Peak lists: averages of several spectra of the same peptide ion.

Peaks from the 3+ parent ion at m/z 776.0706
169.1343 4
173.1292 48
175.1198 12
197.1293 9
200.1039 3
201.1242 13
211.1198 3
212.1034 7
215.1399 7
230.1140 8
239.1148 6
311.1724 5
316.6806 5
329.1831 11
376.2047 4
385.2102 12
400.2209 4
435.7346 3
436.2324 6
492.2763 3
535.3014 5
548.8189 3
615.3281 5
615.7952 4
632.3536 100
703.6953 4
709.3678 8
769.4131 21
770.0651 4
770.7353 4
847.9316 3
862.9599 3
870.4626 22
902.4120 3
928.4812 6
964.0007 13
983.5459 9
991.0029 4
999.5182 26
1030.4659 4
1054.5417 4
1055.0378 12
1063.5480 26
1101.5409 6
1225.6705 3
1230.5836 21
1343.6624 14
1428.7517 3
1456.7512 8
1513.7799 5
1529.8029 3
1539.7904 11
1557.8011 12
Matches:
1) SIQAAMLRDDEILTHPVFNR (confident, 99%)
Modified residues: none
Backbone bonds with an ion: 14 of 19
Order taken from the database: S1-I2, L7-D10, F18-N19
Fragment annotation:
* 169.1343 = internal PV-CO
* 173.1292 = a2
* 175.1198 = y1
* 197.1293 = internal PV
* 200.1039 = internal QA
* 201.1242 = b2
* 211.1198 = internal TH-CO
* 215.1399 = internal LT
* 239.1148 = internal TH
* 311.1724 = b3-H2O
* 316.6806 = y5(2+)
* 329.1831 = b3
* 385.2102 = y6(2+)
* 400.2209 = b4
* 435.7346 = y7(2+)
* 436.2324 = y3
* 492.2763 = y8(2+)
* 535.3014 = y4
* 548.8189 = y9(2+)
* 615.3281 = y5-NH3
* 615.7952 = b11(2+)
* 632.3536 = y5
* 709.3678 = y18(3+)
* 769.4131 = y6
* 770.0651 = p-H2O(3+)
* 847.9316 = b15(2+)
* 862.9599 = y14(2+)
* 870.4626 = y7
* 928.4812 = y15(2+)
* 964.0007 = y16(2+)
* 983.5459 = y8
* 991.0029 = y17-NH3(2+)
* 999.5182 = y17(2+)
* 1054.5417 = y18-H2O(2+)
* 1055.0378 = y18-NH3(2+)
* 1063.5480 = y18(2+)
* 1101.5409 = b10
* 1225.6705 = y10
* 1230.5836 = b11
* 1343.6624 = b12
* 1428.7517 = a13
* 1456.7512 = b13
* 1529.8029 = a14
* 1539.7904 = b14-H2O
* 1557.8011 = b14

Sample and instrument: Derived from Escherichia coli. Fragmentation mode: HCD.